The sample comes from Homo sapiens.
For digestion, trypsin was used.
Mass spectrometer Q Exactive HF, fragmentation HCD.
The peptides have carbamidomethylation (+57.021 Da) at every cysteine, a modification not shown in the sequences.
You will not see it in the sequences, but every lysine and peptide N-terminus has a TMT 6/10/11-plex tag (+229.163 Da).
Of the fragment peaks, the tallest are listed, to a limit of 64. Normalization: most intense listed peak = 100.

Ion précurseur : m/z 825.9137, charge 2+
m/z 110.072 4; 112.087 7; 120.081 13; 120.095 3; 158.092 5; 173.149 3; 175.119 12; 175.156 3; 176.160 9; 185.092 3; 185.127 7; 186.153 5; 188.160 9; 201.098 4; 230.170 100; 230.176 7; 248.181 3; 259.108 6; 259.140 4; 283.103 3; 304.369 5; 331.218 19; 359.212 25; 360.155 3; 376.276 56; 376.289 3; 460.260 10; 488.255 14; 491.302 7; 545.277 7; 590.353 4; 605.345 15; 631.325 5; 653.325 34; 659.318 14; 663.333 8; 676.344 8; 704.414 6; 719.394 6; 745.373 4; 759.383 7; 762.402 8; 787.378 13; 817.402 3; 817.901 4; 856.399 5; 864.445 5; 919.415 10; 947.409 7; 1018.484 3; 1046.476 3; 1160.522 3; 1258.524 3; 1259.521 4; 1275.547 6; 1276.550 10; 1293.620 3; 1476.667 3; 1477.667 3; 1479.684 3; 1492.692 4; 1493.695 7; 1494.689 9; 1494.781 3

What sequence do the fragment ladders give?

Neutral mass 1649.813 Da (precursor m/z 825.9137, 2+).

In the y series, reading runs from the C-terminus and begins at water plus a proton (19.018):
y1 376.276: +357.258 = K(+229.16)
y2 491.302: +115.026 = D
y3 605.345: +114.043 = N
y4 704.414: +99.069 = V
y5 864.445: +160.031 = C(+57.02)
From the last y ion to the intact peptide (MH+): 786.38 = an unassigned stretch

b series, read from the N-terminus, beginning at a proton (1.007):
b1 359.212: +358.205 = E with the terminal +229.16
b2 488.255: +129.043 = E
b3 545.277: +57.022 = G
b4 659.318: +114.041 = N
b5 787.378: +128.060 = Q
b6 947.409: +160.031 = C(+57.02)
b7 1046.476: +99.067 = V
b8 1160.522: +114.046 = N
b9 1275.547: +115.025 = D
Gap between the last b ion and the whole peptide (MH+, less water): 357.26 = K(+229.16)

For the matched peptide, EEGNQCVNDK, the calculated mass is 1649.808 Da.

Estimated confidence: very strong
Fragment annotation: y1 (376.28); y2 (491.30); y3 (605.35); y4 (704.41); y5 (864.45); b1 (359.21); b2 (488.26); b3 (545.28); b4 (659.32); b5 (787.38); b6 (947.41); b7 (1046.48); b8 (1160.52); b9 (1275.55); b9-17 (1258.52); a1 (331.22); a2 (460.26); a4 (631.33); a5 (759.38); a6 (919.42); a7 (1018.48); precursor-17^2 (817.40); tag ion (230.17); precursor-17^2 M+1 (817.90); b9-17 M+1 (1259.52)